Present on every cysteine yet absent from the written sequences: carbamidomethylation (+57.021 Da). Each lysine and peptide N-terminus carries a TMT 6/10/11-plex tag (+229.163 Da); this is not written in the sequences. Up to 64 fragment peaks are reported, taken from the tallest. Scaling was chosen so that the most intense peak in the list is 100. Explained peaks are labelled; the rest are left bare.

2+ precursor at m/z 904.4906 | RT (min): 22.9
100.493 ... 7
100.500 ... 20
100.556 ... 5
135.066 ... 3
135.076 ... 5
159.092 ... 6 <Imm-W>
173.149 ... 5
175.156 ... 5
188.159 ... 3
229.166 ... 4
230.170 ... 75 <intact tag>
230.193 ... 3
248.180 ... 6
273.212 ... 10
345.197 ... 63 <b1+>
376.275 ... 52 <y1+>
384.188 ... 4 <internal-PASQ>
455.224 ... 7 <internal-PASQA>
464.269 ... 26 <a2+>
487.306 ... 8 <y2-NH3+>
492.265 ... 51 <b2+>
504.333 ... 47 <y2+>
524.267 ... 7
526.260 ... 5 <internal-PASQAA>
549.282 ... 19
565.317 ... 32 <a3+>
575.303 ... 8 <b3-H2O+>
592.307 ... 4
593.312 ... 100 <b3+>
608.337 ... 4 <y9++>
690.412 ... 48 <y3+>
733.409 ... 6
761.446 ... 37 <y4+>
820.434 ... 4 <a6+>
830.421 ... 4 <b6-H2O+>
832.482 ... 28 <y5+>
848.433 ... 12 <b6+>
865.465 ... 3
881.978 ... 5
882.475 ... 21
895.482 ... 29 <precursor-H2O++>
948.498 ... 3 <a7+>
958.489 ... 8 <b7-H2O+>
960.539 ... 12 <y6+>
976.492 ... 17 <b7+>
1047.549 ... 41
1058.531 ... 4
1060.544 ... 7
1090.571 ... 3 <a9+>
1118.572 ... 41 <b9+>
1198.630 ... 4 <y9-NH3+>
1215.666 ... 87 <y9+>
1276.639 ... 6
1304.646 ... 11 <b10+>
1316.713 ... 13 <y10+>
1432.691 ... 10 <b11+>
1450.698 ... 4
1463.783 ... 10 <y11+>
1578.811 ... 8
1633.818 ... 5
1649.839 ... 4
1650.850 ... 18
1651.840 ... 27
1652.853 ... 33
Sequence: DFTPASQAAWQK
ID confidence: confident
Monoisotopic mass: 1806.9670 Da
Error: -0.2 ppm
Share of listed intensity explained: 74%
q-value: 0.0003
Stretches of unproven order: P4-S6

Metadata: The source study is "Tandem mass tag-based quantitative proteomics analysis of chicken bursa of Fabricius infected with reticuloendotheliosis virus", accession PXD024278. Species of origin: Gallus gallus. Sample details: strain: specific-pathogen-free chicken; material: bursa of Fabricius; fraction: 5. Cleavage enzyme: trypsin. Instrument = Q Exactive Plus; fragmentation = HCD.